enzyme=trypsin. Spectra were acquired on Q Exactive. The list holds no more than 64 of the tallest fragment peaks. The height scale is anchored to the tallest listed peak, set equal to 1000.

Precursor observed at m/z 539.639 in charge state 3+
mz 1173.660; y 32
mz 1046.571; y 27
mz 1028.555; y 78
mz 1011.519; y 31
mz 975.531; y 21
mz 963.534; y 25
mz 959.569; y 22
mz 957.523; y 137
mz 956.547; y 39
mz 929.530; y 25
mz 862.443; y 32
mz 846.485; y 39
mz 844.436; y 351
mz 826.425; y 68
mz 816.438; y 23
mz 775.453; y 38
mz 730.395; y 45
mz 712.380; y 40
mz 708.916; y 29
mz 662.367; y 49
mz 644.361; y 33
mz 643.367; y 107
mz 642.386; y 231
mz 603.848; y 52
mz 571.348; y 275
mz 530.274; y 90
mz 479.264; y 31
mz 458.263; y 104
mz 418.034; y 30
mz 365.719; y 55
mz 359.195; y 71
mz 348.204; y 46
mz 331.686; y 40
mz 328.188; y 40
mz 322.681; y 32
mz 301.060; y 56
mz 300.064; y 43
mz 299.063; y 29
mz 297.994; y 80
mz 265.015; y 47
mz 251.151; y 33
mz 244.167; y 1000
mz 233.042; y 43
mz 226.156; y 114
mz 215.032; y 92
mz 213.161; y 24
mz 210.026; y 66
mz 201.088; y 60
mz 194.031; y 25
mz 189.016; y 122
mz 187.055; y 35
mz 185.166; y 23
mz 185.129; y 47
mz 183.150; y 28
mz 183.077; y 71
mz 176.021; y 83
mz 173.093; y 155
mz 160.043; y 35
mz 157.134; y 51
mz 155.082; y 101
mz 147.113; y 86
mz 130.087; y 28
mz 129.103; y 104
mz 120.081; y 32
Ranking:
#1 EAPIHLSNLALVDPK (confidence 0.99)
Elemental formula: C73H121N19O22
Theoretical neutral mass: 1615.8934 Da
Matched intensity: 69%
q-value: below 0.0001
Observed mass: 1615.895 Da
Residues the ladder does not order: E1-A2, P3-I4, H5-L6, S7-N8
Identified fragments: 129.103 y1-H2O, 130.087 y1-NH3, 147.113 y1, 157.134 LA-CO internal, 173.093 a2, 183.077 b2-H2O, 185.129 LA internal, 185.166 LV-CO internal, 201.088 b2, 213.161 LV internal, 226.156 y2-H2O, 244.167 y2, 251.151 IH internal, 328.188 LVD internal, 348.204 PIH internal, 359.195 y3, 458.263 y4, 479.264 b9-H2O++, 530.274 b5-H2O, 571.348 y5, 603.848 y11++, 642.386 y6, 662.367 PIHLSN internal, 708.916 y13++, 730.395 b7-H2O, 844.436 b8-H2O, 862.443 b8, 956.547 y9, 957.523 b9-H2O, 975.531 b9, 1028.555 b10-H2O, 1046.571 b10